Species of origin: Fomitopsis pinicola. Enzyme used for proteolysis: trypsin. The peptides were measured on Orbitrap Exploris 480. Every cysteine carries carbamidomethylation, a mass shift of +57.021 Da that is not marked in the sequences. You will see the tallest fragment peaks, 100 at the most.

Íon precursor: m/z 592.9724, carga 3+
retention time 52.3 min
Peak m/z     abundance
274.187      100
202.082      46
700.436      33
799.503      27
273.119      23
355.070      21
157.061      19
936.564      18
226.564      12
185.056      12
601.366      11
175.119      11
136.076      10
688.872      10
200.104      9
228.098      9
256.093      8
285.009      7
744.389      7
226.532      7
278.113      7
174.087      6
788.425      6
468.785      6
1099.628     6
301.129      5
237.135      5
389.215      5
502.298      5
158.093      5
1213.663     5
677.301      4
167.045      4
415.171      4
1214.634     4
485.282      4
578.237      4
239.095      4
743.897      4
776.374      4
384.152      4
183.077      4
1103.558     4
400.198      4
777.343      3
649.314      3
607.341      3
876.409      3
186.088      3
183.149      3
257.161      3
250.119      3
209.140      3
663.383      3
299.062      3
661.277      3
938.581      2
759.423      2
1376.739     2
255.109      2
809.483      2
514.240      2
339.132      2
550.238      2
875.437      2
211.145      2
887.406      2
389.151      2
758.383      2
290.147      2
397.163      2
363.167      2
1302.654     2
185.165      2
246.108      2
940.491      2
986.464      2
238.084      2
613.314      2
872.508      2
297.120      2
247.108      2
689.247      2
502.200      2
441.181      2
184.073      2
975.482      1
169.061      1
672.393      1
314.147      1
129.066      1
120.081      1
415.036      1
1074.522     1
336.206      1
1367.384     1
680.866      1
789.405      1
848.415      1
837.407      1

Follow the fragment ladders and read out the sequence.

With a charge of 3+, the precursor at m/z 592.9724 amounts to 1775.895 Da as a neutral molecule.

y series | from C-terminus | start H2O + H+ (19.018):
y1 175.119: +156.101 = R
y2 274.187: +99.068 = V
y3 389.215: +115.028 = D
y4 502.298: +113.083 = L/I
y5 601.366: +99.068 = V
y6 700.436: +99.070 = V
y7 799.503: +99.067 = V
y8 936.564: +137.061 = H
y9 1099.628: +163.064 = Y
y10 1213.663: +114.035 = N
y11 1376.739: +163.076 = Y
Gap from the last y ion to MH+: 400.16 = a gap, left open

With a proton (1.007) as the starting point, the b ladder from the N-terminus reads:
b2 202.082: +201.075 = perhaps N + S (order unknown)
b3 273.119: +71.037 = A

Joining the ladders at b 273.119 and y 1376.739: 128.05 = Q

Putting the steps together: [201.075]AQYNYHVVVLDVR. This is not a full sequence. L stands for leucine or isoleucine, which have the same mass.

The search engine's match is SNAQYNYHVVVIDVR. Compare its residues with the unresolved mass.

SN accounts for the 201.075 gap (calc. 201.075).
Its calculated mass is 1775.895 Da, and the precursor gives 1775.895.

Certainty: 0.99
Identified fragments: Imm-Y at 136.076, y(1)-NH3 at 158.093, a(2) at 174.087, y(1) at 175.119, b(2)-H2O at 184.073, b(2)-NH3 at 185.056, internal NA at 186.088, internal AQ at 200.104, b(2) at 202.082, internal HV-CO at 209.140, internal HV at 237.135, internal YN-CO at 250.119, b(3)-H2O at 255.109, b(3)-NH3 at 256.093, y(2)-NH3 at 257.161, b(3) at 273.119, y(2) at 274.187, internal YN at 278.113, internal YH at 301.129, internal NAQ at 314.147, internal HVV at 336.206, internal AQY at 363.167, b(4)-NH3 at 384.152, y(3) at 389.215, internal YHV at 400.198, internal NYH at 415.171, internal YNY at 441.181, y(8) 2+ at 468.785, y(4) at 502.298, internal NYHV at 514.240, internal YNYH at 578.237, y(5) at 601.366, y(10) 2+ at 607.341, y(11) 2+ at 688.872, y(6) at 700.436, y(12)-H2O 2+ at 743.897, y(12)-NH3 2+ at 744.389, y(13) 2+ at 788.425, y(7) at 799.503, y(8) at 936.564, y(9) at 1099.628, y(10) at 1213.663, y(11) at 1376.739